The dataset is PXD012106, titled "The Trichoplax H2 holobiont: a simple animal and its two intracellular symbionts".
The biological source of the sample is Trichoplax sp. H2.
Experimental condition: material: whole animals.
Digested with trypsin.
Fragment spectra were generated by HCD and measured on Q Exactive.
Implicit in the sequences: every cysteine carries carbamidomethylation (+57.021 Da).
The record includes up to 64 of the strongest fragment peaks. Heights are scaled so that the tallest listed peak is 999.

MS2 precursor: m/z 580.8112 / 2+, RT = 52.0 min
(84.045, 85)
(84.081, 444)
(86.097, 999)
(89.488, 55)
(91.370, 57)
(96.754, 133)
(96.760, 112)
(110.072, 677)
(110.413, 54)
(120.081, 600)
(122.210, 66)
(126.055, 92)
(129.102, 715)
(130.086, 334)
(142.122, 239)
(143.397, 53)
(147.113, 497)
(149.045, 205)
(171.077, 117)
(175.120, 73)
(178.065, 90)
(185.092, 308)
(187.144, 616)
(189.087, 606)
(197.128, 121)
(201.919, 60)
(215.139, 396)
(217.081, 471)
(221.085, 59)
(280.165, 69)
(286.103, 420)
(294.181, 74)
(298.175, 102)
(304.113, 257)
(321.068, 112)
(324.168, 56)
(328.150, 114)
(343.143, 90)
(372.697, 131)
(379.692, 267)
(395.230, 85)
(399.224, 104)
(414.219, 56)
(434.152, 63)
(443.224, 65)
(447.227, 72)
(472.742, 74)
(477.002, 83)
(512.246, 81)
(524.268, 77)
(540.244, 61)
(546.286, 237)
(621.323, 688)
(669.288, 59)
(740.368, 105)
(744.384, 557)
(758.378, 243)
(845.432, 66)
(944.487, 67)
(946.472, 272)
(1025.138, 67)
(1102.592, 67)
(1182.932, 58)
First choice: ITTTPTPTSNK (confidence 99%)
Elemental formula: C49H85N13O19
Theoretical neutral mass: 1159.6085 Da
Mass error: -0.5 ppm
Matched intensity: 43%
Bond coverage: 7 of 10
Protein match: SH3 domain-containing protein (TRIADDRAFT_59503, B3S5L2)
Residues: 924-934
Measured neutral mass: 1159.608 Da
Order taken from the database: P7-N10
Interpreted peaks:
84.08,immonium K-NH3
86.10,immonium L/I
129.10,y1-H2O
130.09,y1-NH3
147.11,y1
187.14,a2
197.13,b2-H2O
215.14,b2
298.18,b3-H2O
324.17,y6++
372.70,y7++
399.22,b4-H2O
414.22,y8-H2O++
524.27,y10++
546.29,y5
744.38,y7
845.43,y8
946.47,y9
Likely interfering peptide: SESVHPETFK [z=2] - b2 217.08, y2 294.18, b3 304.11, y3 395.23, y5 621.32, y6 758.38